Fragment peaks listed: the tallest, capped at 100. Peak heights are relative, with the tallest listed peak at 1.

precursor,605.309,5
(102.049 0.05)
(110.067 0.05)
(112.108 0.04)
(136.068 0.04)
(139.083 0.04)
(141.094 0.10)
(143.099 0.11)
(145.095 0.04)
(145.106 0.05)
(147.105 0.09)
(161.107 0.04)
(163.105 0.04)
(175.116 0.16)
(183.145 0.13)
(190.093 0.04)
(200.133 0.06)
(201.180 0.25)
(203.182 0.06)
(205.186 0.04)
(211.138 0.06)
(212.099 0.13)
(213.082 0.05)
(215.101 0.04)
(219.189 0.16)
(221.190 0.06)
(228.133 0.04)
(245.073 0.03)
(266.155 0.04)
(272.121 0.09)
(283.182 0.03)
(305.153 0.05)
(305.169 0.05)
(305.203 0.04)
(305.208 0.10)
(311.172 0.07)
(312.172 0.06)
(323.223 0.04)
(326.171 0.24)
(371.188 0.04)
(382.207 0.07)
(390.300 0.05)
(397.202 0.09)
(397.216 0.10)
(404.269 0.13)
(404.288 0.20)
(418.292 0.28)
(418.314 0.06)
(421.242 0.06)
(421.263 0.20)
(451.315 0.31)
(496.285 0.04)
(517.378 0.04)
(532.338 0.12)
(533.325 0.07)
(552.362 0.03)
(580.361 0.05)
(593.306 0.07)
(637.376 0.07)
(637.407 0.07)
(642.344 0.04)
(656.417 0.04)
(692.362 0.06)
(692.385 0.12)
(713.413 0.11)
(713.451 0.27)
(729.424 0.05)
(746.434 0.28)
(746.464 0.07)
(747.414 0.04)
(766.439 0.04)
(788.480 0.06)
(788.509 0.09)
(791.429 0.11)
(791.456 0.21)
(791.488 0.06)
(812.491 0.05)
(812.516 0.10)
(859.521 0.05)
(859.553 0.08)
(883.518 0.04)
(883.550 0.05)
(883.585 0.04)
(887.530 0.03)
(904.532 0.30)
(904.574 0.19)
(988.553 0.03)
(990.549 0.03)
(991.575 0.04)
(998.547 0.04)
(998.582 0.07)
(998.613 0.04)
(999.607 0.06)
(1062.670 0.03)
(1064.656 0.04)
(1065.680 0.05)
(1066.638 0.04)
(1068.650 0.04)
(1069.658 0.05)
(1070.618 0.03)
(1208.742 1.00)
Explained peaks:
451.315 y1
746.434 b4
404.288 b1
532.338 b2
637.376 y3
859.521 b5
580.361 y2
766.439 y4
1070.618 b7
Proposed peptide: (+304.21)-VQVDIPNVALEGNEEDDDEGEK(+304.21) 90%
Mods: an iTRAQ 8-plex tag on the N-terminus and an iTRAQ 8-plex tag on K22
Calculated mass: 3021.4876 Da
Matched intensity: 13%
Bonds covered: 9 of 21
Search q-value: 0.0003
Order not shown by the fragments: V3-D4, P6-N7, V8-D18

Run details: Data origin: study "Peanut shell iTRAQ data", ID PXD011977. Material from Arachis hypogaea was analysed. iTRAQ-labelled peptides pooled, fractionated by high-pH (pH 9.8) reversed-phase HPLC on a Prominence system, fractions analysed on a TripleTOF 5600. Sample conditions: run type: fraction series; material: shell; extract: high-pH reversed-phase peptide fraction; itraq channels: mixed treatment conditions. Digestion of the proteins employed trypsin. Instrument of acquisition: TripleTOF 5600.